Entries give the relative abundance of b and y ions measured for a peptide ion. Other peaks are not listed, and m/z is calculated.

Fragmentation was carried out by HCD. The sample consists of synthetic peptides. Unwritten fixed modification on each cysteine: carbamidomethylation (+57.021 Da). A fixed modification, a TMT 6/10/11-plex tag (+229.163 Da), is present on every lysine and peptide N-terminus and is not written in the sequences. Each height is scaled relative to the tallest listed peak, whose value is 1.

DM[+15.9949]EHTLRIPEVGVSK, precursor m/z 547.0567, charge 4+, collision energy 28
232.16 [0.10] "y2++"
281.69 [0.03] "y3++"
345.20 [0.04] "b1"
359.74 [0.02] "y5++"
376.28 [0.23] "y1"
376.86 [0.01] "b7+++"
379.67 [0.06] "b4++"
430.19 [0.02] "b5++"
463.31 [1.00] "y2"
489.92 [0.17] "b10+++"
522.32 [0.02] "y12+++"
522.94 [0.13] "b11+++"
541.95 [0.30] "b12+++"
562.38 [0.11] "y3"
564.79 [0.02] "b7++"
574.97 [0.06] "b13+++"
603.98 [0.04] "b14+++"
607.38 [0.01] "y9++"
614.34 [0.01] "y14+++"
619.40 [0.26] "y4"
663.92 [0.04] "y10++"
714.44 [0.12] "y11++"
718.47 [0.03] "y5"
734.38 [0.30] "b10++"
783.91 [0.11] "b11++"
812.42 [0.45] "b12++"
847.51 [0.02] "y6"
861.96 [0.03] "b13++"

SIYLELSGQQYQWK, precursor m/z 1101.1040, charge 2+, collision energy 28
317.20 [0.25] "b1"
376.28 [0.75] "y1"
430.29 [0.75] "b2"
562.36 [0.75] "y2"
593.35 [0.50] "b3"
690.41 [0.50] "y3"
706.43 [0.50] "b4"
835.48 [1.00] "b5"
853.48 [0.25] "y4"
948.56 [0.75] "b6"
981.54 [0.25] "y5"
1035.59 [0.50] "b7"
1166.62 [0.50] "y7"
1253.65 [0.50] "y8"

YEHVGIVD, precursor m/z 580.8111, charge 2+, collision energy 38
233.11 [0.09] "y2"
379.71 [0.18] "b4++"
393.23 [0.03] "b1"
408.22 [1.00] "b5++"
464.76 [0.10] "b6++"
514.29 [0.01] "b7++"
522.28 [0.25] "b2"
659.34 [0.42] "b3"
758.40 [0.05] "b4"
815.42 [0.11] "b5"
928.51 [0.02] "b6"

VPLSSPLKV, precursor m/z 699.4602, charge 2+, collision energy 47
329.24 [1.00] "b1"
426.29 [0.09] "b2"
475.34 [0.44] "y2"
539.38 [0.09] "b3"
588.43 [0.10] "y3"
626.41 [0.08] "b4"
685.48 [0.51] "y4"
713.44 [0.05] "b5"
772.51 [0.13] "y5"
859.55 [0.14] "y6"
972.63 [0.04] "y7"
1069.68 [0.13] "y8"

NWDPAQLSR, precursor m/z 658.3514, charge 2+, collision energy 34
175.12 [0.09] "y1"
262.15 [0.02] "y2"
344.21 [0.10] "b1"
375.24 [0.01] "y3"
503.29 [0.02] "y4"
530.29 [0.04] "b2"
645.32 [0.83] "b3"
671.38 [1.00] "y6"
786.41 [0.02] "y7"
813.41 [0.05] "b5"
941.47 [0.05] "b6"
972.49 [0.02] "y8"
1054.55 [0.01] "b7"
1141.58 [0.01] "b8"

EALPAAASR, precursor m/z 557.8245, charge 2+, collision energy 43
175.12 [0.53] "y1"
262.15 [0.07] "y2"
286.66 [0.01] "y6++"
333.19 [0.05] "y3"
359.21 [0.44] "b1"
404.23 [0.07] "y4"
430.25 [0.70] "b2"
475.26 [0.03] "y5"
543.33 [1.00] "b3"
572.32 [0.44] "y6"
640.39 [0.06] "b4"
685.40 [0.10] "y7"
711.42 [0.42] "b5"
756.44 [0.33] "y8"
782.46 [0.21] "b6"
853.50 [0.05] "b7"

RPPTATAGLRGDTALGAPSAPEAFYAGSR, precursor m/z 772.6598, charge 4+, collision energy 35
175.12 [0.11] "y1"
262.15 [0.02] "y2"
319.17 [0.06] "y3"
386.27 [0.27] "b1"
390.21 [0.13] "y4"
417.59 [0.01] "b10+++"
474.94 [0.13] "b12+++"
491.29 [0.02] "b8++"
499.24 [0.12] "y9++"
508.62 [0.04] "b13+++"
532.30 [0.06] "b14+++"
547.83 [0.02] "b9++"
553.27 [0.22] "y5"
569.99 [0.08] "b15+++"
589.00 [0.40] "b16+++"
612.68 [0.26] "b17+++"
625.88 [0.03] "b10++"
626.80 [0.02] "y12++"
645.03 [0.03] "b18+++"
674.04 [0.06] "b19+++"
697.72 [0.01] "b20+++"
700.34 [0.25] "y6"
711.90 [0.18] "b12++"
762.43 [0.06] "b13++"
771.38 [0.50] "y7"
773.09 [0.03] "b22+++"
797.95 [0.11] "b14++"
854.49 [0.10] "b15++"
883.00 [0.57] "b16++"
900.42 [0.28] "y8"
918.52 [0.54] "b17++"
997.47 [1.00] "y9"
1010.56 [0.12] "b19++"
1046.08 [0.09] "b20++"
1068.51 [0.15] "y10"
1094.65 [0.02] "b9"
1155.54 [0.24] "y11"
1159.13 [0.02] "b22++"
1252.60 [0.21] "y12"
1254.63 [0.03] "y26++"
1323.63 [0.02] "y13"
1422.80 [0.09] "b12"
1665.82 [0.02] "y17"